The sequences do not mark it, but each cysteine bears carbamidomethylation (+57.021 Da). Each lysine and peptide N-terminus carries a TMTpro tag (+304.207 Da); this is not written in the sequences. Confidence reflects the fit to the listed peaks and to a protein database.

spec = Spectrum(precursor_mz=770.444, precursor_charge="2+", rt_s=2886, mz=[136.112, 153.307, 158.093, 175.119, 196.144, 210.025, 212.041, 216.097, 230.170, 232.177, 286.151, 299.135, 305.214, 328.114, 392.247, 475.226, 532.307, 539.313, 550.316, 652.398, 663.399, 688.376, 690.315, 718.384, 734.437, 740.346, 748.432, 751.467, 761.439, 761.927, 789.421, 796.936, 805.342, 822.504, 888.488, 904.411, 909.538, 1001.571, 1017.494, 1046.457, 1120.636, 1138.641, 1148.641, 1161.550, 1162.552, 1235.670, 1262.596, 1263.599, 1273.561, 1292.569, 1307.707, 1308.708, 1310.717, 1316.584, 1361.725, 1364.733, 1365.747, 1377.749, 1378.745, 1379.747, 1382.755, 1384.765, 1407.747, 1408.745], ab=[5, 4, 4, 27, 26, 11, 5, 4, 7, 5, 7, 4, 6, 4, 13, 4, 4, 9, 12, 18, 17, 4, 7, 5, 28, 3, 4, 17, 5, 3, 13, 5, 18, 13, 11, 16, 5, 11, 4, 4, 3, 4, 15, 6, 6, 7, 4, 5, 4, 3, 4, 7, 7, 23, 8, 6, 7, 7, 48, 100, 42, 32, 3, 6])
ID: SFLVASQTVQR, probability 99%
Theoretical neutral mass: 1538.8741 Da | Explained intensity: 26% | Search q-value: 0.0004 | Source protein: Mitochondrial potassium channel ATP-binding subunit (Abcb8, Q9CXJ4) | Species: Mus musculus | Precursor neutral mass: 1538.873 Da | Specificity: one end was not made by the enzyme | Order not fixed by the main ion series: Q7-T8, V9-Q10
Peak identities: 158.093 -> y1-NH3 | 175.119 -> y1 | 286.151 -> y2-NH3 | 305.214 -> intact tag | 392.247 -> b1 | 539.313 -> b2 | 652.398 -> b3 | 718.384 -> y6 | 751.467 -> b4 | 761.439 -> precursor-H2O^2 | 761.927 -> precursor-NH3^2 | 789.421 -> y7 | 822.504 -> b5 | 888.488 -> y8 | 909.538 -> b6 | 1001.571 -> y9 | 1120.636 -> b8-H2O | 1138.641 -> b8 | 1148.641 -> y10

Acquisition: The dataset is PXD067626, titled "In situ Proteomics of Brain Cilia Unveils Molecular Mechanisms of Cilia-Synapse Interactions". This sample is of Mus musculus origin. Sample details: extract: streptavidin-enriched biotinylated proteins; fraction: fraction 11. The protease used was trypsin. Fragmentation = HCD.